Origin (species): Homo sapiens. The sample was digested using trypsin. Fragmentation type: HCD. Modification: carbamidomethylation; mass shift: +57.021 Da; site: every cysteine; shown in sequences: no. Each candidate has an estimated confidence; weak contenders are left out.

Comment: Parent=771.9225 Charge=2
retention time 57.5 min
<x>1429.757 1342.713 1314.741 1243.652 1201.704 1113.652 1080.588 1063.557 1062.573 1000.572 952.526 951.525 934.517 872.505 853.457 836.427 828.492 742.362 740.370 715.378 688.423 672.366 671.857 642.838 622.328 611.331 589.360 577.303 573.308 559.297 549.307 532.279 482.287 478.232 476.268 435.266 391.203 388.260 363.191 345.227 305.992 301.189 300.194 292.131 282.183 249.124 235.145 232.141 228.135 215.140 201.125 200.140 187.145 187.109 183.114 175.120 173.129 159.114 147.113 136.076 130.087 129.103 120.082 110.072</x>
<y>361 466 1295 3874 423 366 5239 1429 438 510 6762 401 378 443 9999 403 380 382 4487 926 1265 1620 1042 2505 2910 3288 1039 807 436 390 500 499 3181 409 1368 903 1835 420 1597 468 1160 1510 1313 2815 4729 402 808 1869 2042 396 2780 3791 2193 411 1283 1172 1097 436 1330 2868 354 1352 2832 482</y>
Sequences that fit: {"ISVYQVLQ(+0.98)EHLGR": "secure"}
Modified residues: deamidation on Q8
Chemical formula: C69H111N19O21
Theoretical neutral mass: 1541.8202 Da
Precursor error: +6.6 ppm
Matched intensity: 74%
Cleavages seen: 12 of 12
Protein match: Bone morphogenetic protein 7 (BMP7, P18075)
Protein positions: 192-204
Protein's organism: Homo sapiens
Neutral mass: 1541.830 Da
Peak annotations: 175.120 y1 +R, 232.141 y2 +G, 345.227 y3 +L, 482.287 y4 +H, 611.331 y5 +E, 740.370 y6 +Q(+0.98), 853.457 y7 +L, 952.526 y8 +V, 1080.588 y9 +Q, 1243.652 y10 +Y, 622.328 y10 2+, 1342.713 y11 +V, 671.857 y11 2+, 1429.757 y12 +S, 715.378 y12 2+, 201.125 b2 +IS, 300.194 b3 +V, 836.427 y7-NH3, 934.517 y8-H2O, 1062.573 y9-H2O, 1063.557 y9-NH3, 532.279 y9-NH3 2+, 183.114 b2-H2O, 282.183 b3-H2O, 573.308 b5-H2O, 672.366 b6-H2O, 173.129 a2, 159.114 int(SV-CO), 187.109 int(SV), 200.140 int(QV-CO), 228.135 int(QV), 292.131 int(YQ), 391.203 int(VYQ), 478.232 int(SVYQ), 110.072 imm(H), 136.076 imm(Y)